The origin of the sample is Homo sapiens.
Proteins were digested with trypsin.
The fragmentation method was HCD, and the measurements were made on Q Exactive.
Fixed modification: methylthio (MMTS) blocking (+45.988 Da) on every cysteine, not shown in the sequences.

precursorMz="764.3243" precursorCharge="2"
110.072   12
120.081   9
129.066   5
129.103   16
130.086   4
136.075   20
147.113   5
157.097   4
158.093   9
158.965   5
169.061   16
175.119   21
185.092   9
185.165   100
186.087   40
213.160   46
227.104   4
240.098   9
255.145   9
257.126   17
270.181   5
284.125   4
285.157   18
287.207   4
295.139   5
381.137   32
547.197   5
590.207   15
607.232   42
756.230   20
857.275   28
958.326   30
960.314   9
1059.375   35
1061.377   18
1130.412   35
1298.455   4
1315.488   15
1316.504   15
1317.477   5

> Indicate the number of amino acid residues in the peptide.
Residues: 14.

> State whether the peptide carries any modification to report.
No modification to report.

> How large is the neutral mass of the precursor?
1526.634 Da, where the mass equals 2 times (m/z − 1.00728).

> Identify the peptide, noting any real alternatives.
LVGQATTTCPEGCR
Match confidence: near certain

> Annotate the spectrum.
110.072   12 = none
120.081   9 = none
129.066   5 = none
129.103   16 = VG-CO internal
130.086   4 = none
136.075   20 = none
147.113   5 = none
157.097   4 = VG internal
158.093   9 = y1-NH3
158.965   5 = none
169.061   16 = none
175.119   21 = y1
185.092   9 = none
185.165   100 = a2
186.087   40 = GQ internal
213.160   46 = b2
227.104   4 = PE internal
240.098   9 = none
255.145   9 = none
257.126   17 = GQA internal
270.181   5 = b3
284.125   4 = PEG internal
285.157   18 = VGQ internal
287.207   4 = none
295.139   5 = none
381.137   32 = y3
547.197   5 = none
590.207   15 = y5-NH3
607.232   42 = y5
756.230   20 = y6
857.275   28 = y7
958.326   30 = y8
960.314   9 = none
1059.375   35 = y9
1061.377   18 = none
1130.412   35 = y10
1298.455   4 = y12-NH3
1315.488   15 = y12
1316.504   15 = none
1317.477   5 = none

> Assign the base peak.
The ion observed at m/z 185.165 is a2. It represents the first 2 residues (LV), charge 1+, minus CO.

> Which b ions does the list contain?
b2 and b3.

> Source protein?
Interferon regulatory factor 8 (IRF8, Q02556), residues 215 to 228.